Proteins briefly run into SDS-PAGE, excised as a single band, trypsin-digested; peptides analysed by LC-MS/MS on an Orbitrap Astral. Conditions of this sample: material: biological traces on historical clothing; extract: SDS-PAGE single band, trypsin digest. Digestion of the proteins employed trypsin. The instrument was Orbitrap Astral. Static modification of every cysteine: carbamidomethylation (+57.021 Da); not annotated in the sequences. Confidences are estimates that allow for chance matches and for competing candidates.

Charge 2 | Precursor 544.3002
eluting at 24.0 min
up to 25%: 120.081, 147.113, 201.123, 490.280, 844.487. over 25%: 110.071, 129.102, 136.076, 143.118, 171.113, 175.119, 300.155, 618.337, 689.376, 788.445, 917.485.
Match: GIEVAQIAMR
Reliability: secure, 99%
Alternatives: -
Monoisotopic mass: 1086.5856 Da
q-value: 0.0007
Neutral mass: 1086.586 Da
Residues the ladder does not order: G1-I2, I7-M9
Fragment matches: y1 (175.12), y4 (490.28), y5 (618.34), y6 (689.38), y7 (788.45), y8 (917.49), b2 (171.11), b3 (300.16), a2 (143.12)